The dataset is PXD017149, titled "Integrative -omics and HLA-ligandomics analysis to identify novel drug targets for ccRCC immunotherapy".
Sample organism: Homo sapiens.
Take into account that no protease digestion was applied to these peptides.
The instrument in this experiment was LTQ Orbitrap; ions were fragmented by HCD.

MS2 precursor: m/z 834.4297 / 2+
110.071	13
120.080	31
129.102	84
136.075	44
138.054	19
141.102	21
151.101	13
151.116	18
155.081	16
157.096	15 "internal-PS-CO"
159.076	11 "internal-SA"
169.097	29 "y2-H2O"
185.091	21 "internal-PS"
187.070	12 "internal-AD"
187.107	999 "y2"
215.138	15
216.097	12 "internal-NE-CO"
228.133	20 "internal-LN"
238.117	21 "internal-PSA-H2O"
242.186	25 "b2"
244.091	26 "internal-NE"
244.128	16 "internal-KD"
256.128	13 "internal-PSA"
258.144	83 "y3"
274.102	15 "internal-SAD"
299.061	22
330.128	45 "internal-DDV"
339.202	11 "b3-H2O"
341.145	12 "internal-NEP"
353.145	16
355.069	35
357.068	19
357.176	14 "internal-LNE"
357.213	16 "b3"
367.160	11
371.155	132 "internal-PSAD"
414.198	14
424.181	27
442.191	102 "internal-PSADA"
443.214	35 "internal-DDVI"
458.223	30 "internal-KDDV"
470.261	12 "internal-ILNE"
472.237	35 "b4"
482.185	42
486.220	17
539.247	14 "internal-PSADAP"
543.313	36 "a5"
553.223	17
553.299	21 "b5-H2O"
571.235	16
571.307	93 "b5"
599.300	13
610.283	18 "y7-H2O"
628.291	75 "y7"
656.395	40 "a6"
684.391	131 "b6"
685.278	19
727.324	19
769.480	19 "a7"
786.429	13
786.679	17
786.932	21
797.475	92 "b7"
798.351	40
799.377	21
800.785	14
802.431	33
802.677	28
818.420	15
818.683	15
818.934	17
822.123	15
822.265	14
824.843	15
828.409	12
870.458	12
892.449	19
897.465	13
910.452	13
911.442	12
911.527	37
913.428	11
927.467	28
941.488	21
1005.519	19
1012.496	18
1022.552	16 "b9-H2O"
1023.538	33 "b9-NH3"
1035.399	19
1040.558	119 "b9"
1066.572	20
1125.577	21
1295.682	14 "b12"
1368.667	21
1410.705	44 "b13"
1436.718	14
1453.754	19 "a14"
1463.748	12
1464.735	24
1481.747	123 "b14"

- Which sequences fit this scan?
  * IKDDVILNEPSADAPA (confidence 0.99)

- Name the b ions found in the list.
  b2, b3, b4, b5, b6, b7, b9, b12, b13 and b14.